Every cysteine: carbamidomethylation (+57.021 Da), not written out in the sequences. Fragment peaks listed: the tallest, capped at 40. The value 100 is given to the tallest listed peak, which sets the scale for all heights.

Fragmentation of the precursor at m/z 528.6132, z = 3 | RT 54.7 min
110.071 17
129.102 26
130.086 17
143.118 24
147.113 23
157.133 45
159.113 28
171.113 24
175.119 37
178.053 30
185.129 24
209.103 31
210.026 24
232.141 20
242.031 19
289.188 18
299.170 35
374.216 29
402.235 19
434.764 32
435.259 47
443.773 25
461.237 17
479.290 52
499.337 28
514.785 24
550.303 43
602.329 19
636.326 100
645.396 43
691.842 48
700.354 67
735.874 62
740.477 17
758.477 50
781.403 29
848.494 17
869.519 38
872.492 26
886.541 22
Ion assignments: y1 +R 175.12 | y9++ 514.79 | y10++ +A 550.30 | y12++ +GD 636.33 | y13++ +Q 700.35 | y14++ +A 735.87 | b2 +LA 185.13 | y13-NH3++ 691.84 | a2 157.13
Rank 1: LAQGDAAQAEQVARR (0.90)
Molecular formula: C64H110N24O23
Monoisotopic mass: 1582.8176 Da
Bond coverage: 6 of 14
Species: Pseudomonas aeruginosa
Observed mass: 1582.818 Da
Likely co-fragmented peptide: VAQLLKDAAK, 2+, precursor 528.82. Ions: y1 147.11 | b2 171.11 | y3 289.19 | b3 299.17 | y6 645.40 | y7 758.48 | y8 886.54

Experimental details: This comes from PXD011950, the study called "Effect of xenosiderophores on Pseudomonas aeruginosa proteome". Origin (species): Pseudomonas aeruginosa PAO1. Experimental condition: strain: PAO1; material: cell lysate; medium: iron-starvation medium. Proteolysis was carried out with trypsin. These spectra were measured on Q Exactive.